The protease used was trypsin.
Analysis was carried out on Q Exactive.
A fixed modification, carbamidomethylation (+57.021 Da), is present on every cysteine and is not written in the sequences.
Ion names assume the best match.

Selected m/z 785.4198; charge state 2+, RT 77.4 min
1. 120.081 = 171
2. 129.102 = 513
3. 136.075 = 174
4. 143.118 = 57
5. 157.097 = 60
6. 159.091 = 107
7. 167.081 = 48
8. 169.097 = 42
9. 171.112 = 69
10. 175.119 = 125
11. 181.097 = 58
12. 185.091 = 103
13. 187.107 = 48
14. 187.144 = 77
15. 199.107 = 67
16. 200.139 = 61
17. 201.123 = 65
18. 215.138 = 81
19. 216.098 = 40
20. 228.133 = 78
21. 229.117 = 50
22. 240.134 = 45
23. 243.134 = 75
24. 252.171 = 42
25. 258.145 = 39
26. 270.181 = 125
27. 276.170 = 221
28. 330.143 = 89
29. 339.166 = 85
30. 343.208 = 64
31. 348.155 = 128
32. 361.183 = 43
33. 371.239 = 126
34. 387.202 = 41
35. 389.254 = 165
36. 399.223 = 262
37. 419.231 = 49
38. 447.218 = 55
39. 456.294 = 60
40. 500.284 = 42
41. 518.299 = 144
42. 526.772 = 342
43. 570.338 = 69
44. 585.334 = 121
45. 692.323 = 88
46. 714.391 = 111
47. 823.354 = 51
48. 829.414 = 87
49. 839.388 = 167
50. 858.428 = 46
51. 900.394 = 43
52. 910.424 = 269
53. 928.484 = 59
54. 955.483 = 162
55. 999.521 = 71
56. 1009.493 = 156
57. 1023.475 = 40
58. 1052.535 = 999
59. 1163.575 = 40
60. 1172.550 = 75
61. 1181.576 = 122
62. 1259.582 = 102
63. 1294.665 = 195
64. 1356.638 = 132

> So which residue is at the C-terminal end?
R, arginine.

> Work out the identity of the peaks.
[(175.119, "y1"), (343.208, "y3"), (456.294, "y4"), (585.334, "y5"), (858.428, "y8"), (955.483, "y9"), (1052.535, "y10"), (526.772, "y10(2+)"), (1181.576, "y11"), (1294.665, "y12"), (276.170, "b2"), (389.254, "b3"), (518.299, "b4"), (1163.575, "y11-H2O"), (371.239, "b3-H2O"), (500.284, "b4-H2O"), (169.097, "internal-PA"), (171.112, "internal-PT-CO"), (181.097, "internal-PT-H2O"), (199.107, "internal-PT"), (243.134, "internal-LE"), (120.081, "imm(F)")]

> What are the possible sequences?
FKLEPPTGDELPAR 99%
Apparently also in the isolation window: ITPSYVAFTTEGER (2+), giving b2 215.138, y3 361.183, b4 399.223, y6 692.323, y7 839.388, y8 910.424, y9 1009.493, y10 1172.550, y11 1259.582, y12 1356.638